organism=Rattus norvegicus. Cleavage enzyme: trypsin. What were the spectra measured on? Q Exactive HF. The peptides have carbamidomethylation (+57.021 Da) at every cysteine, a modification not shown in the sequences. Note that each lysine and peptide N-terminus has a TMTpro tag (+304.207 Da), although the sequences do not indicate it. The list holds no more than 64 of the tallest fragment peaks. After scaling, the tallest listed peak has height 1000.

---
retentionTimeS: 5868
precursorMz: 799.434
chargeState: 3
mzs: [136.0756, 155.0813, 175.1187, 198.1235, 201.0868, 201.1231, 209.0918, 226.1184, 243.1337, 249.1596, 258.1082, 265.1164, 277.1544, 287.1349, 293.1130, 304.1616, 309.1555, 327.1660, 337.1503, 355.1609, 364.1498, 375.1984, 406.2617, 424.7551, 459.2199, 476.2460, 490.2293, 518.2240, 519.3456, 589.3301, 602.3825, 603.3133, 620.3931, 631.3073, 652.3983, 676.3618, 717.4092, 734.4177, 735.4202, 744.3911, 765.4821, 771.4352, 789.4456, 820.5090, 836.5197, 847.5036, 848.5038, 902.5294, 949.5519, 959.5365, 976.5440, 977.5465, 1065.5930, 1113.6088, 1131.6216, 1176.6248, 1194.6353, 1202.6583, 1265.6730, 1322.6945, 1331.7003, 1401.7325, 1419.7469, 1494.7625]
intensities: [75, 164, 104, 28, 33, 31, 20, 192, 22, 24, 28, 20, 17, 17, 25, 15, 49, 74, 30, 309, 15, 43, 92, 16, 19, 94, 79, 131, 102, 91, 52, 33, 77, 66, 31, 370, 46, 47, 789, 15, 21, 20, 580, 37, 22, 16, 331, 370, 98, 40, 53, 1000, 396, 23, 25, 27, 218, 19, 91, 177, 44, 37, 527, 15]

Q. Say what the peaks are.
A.
mz,ion
175.1187,y1+
304.1616,y2+
375.1984,y3+
476.2460,y4+
589.3301,y5+
676.3618,y6+
789.4456,y7+
902.5294,y8+
1065.5930,y9+
1194.6353,y10+
1265.6730,y11+
1322.6945,y12+
1419.7469,y13+
406.2617,b1+
519.3456,b2+
620.3931,b3+
735.4202,b4+
848.5038,b5+
977.5465,b6+
1131.6216,b8+
1202.6583,b9+
1331.7003,b10+
1494.7625,b11+
287.1349,y2-NH3+
459.2199,y4-NH3+
771.4352,y7-H2O+
1176.6248,y10-H2O+
1401.7325,y13-H2O+
602.3825,b3-H2O+
717.4092,b4-H2O+
959.5365,b6-H2O+
1113.6088,b8-H2O+
820.5090,a5+
949.5519,a6+
155.0813,internal-PG
201.0868,internal-AE
201.1231,internal-IS
226.1184,internal-PGA
243.1337,internal-LE
249.1596,internal-YI-CO
258.1082,internal-GAE
265.1164,internal-EY-CO
277.1544,internal-YI
293.1130,internal-EY
355.1609,internal-EPGA
364.1498,internal-AEY
518.2240,internal-PGAEY
631.3073,internal-PGAEYI
136.0756,Imm-Y

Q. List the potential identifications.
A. TLTDLEPGAEYIISITAER
Confidence in the match: 99%

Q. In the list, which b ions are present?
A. b1, b2, b3, b4, b5, b6, b8, b9, b10 and b11.

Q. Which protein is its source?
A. Tenascin-R (Tnr, Q05546), residues 739 to 757.

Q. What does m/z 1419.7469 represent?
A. At m/z 1419.7469: y13+, corresponding to the last 13 residues (PGAEYIISITAER), charge 1+.